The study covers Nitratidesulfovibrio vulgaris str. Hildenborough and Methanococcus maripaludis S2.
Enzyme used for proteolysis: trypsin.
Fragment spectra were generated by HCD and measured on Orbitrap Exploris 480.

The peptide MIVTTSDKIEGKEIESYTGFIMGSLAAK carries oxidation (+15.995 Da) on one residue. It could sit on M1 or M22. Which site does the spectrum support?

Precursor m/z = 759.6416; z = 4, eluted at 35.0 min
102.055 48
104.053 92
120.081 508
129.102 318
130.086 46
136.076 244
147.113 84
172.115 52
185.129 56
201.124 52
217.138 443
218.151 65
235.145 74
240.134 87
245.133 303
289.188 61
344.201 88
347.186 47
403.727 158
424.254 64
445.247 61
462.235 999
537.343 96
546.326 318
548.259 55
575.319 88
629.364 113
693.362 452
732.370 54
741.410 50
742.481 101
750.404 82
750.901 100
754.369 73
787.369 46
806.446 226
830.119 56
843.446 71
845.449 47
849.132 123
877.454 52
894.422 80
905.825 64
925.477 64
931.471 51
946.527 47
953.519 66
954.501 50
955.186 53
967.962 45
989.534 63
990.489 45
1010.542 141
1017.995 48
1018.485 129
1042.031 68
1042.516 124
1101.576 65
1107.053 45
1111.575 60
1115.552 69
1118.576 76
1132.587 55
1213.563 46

What is seen for b2+ at 245.133, y7+ at 693.362 and y8+ at 806.446 fits M22 and does not fit M1. With the modification at M22, the peptide reads MIVTTSDKIEGKEIESYTGFIM(ox)GSLAAK.

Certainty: 99%
Assignments: 102.06 imm E; 104.05 imm M; 120.08 imm F; 129.10 y1-H2O+; 130.09 y1-NH3+; 136.08 imm Y; 147.11 y1+; 185.13 internal-LA; 201.12 y2-NH3+; 217.14 a2+; 218.15 y2+; 245.13 b2+; 289.19 y3+; 344.20 b3+; 347.19 y7++; 403.73 y8++; 445.25 b4+; 546.33 y6+; 629.36 y7-CH4SO+; 693.36 y7+; 806.45 y8+; 953.52 y9+; 989.53 b9+; 1010.54 y10+; 1042.03 b19++; 1107.05 b20-NH3++; 1111.58 y11+; 1115.55 b20++; 1118.58 b10+